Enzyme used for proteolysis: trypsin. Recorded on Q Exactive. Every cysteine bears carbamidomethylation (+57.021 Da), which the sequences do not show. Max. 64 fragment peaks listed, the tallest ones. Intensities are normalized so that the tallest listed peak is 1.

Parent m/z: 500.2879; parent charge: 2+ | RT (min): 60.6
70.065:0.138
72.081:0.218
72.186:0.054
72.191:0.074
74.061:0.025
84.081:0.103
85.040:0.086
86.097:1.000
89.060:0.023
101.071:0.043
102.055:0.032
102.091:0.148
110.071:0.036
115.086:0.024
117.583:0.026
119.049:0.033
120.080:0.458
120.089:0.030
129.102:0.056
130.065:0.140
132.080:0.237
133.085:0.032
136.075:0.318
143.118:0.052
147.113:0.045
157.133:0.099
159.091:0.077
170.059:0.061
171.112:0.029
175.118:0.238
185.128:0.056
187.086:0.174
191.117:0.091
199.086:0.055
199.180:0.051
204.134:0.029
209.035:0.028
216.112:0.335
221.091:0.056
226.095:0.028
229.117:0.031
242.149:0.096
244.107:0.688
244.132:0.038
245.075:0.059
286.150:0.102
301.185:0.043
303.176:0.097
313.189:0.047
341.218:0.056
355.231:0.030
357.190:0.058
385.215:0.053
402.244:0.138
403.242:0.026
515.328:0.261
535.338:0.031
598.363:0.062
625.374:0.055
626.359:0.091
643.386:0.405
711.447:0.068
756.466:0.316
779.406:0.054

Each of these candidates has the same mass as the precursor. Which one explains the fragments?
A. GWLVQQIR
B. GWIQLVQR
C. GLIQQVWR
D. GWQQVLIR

Answer B: GWIQLVQR.

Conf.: 0.99
Marked peaks: imm V = 72.081, imm L/I = 86.097, imm Q = 101.071, imm W = 159.091, y1 = 175.118, a2 = 216.112, b2-H2O = 226.095, IQ internal = 242.149, b2 = 244.107, y2-NH3 = 286.150, y2 = 303.176, QLV internal = 341.218, IQL internal = 355.231, b3 = 357.190, y3-NH3 = 385.215, y3 = 402.244, y4 = 515.328, y5-NH3 = 626.359, y5 = 643.386, y6 = 756.466